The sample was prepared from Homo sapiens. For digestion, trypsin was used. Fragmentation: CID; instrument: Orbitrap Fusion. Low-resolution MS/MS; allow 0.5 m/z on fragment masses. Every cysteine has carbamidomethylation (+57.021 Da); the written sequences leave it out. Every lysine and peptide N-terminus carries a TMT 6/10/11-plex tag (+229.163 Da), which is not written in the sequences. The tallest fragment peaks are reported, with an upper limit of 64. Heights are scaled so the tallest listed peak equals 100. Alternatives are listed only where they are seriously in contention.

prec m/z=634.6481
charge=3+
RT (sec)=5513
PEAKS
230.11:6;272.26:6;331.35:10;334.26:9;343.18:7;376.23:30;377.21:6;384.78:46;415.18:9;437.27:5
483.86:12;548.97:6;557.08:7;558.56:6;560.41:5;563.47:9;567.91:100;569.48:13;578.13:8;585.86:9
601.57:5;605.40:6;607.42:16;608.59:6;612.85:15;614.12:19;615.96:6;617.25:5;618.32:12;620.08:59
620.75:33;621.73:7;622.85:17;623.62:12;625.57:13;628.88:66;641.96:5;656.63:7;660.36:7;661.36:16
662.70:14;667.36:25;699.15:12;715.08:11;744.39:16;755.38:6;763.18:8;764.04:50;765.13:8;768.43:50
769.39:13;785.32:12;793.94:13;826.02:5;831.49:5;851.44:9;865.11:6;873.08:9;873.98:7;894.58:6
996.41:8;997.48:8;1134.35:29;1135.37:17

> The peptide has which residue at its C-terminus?
Histidine, H.

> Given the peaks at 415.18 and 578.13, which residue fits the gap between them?
The interval measures 162.95 and matches tyrosine (Y), residue mass 163.06.

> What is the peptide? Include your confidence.
IPQVTPADSGEYVCH
Confidence: 0.99

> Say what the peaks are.
567.91: y10(2+), 628.88: precursor-H2O(3+), 768.43: b5, 764.04: y6, 384.78: b5(2+), 1134.35: y10, 667.36: b4, 1135.37: y10 isotope, 744.39: b12(2+), 662.70: b11(2+), 769.39: b5 isotope, 793.94: b13(2+), 618.32: y11(2+), 483.86: y8(2+), 334.26: b4(2+), 415.18: y3, 578.13: y4, 765.13: y6 isotope, 343.18: b1